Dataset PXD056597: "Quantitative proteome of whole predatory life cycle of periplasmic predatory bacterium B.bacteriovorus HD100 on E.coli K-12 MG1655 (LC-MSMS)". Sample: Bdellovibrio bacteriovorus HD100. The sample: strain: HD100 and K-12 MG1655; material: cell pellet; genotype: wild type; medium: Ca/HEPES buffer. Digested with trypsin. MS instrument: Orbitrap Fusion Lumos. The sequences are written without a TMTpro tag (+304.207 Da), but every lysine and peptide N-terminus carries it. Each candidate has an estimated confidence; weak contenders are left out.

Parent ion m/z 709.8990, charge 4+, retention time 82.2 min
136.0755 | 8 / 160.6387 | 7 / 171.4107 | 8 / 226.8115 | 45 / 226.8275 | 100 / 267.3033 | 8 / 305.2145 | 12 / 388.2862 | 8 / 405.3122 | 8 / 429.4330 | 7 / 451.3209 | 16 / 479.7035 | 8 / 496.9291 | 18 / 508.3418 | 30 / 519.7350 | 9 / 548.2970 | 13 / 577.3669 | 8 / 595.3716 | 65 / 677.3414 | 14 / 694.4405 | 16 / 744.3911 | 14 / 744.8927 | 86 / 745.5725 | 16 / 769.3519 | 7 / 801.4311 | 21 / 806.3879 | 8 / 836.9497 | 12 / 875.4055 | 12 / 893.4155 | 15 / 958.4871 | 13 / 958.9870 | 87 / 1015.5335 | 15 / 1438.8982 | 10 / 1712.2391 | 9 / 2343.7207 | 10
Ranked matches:
1. NEEESYKIAEDILVSGK (prob. 0.99)
Mods: only the fixed ones
Chemical formula: C107[13C]21H209N23[15N]6O41
Matched intensity: 59%
Bonds covered: 13 of 16
Protein match: thymidine phosphorylase (pdp, Q6MGR7)
Residues: 299-315
Measured neutral mass: 2835.567 Da
Stretches of unproven order: N1-E2, Y6-K7, E10-D11
Matched peaks: y1 (451.32) | y2 (508.34) | y3 (595.37) | y4 (694.44) | b2 (548.30) | b3 (677.34) | b4 (806.39) | b5 (893.42) | b7 2+ (744.89) | b8 2+ (801.43) | b9 2+ (836.95) | b11 2+ (958.99) | b12 2+ (1015.53) | y3-H2O (577.37) | b5-H2O (875.41) | imm Y (136.08) | whole tag (305.21)